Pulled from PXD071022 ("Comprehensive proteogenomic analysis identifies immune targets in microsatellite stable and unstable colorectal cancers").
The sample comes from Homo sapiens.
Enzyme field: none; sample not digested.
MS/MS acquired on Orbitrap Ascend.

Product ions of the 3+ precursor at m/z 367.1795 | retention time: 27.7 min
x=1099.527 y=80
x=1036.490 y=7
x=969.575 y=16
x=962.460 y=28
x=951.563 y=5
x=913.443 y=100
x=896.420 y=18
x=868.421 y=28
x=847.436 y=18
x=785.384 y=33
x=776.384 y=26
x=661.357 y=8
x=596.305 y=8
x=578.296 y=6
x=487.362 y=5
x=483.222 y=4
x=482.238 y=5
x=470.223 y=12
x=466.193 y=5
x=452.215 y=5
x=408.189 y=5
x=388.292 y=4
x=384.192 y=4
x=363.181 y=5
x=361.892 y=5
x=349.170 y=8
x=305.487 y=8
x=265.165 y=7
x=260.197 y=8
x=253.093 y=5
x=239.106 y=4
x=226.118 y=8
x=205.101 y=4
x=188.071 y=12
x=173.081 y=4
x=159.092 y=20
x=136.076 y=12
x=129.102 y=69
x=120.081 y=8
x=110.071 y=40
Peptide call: HDRMARQW
Chance of being right: 98%
Competing matches: none close
Modified residues: none
Formula: C46H70N18O12S
Monoisotopic mass: 1098.5141 Da
Mass error: +2.3 ppm
Bonds covered: 4 of 7
Residues whose order the peaks leave open: R3-R6
Identified fragments:
ion	m/z
y1 +W	205.101
y6	847.436
y7 +D	962.460
b2 +HD	253.093
b6^2+	384.192
p	1099.527
immonium H	110.071
immonium W	159.092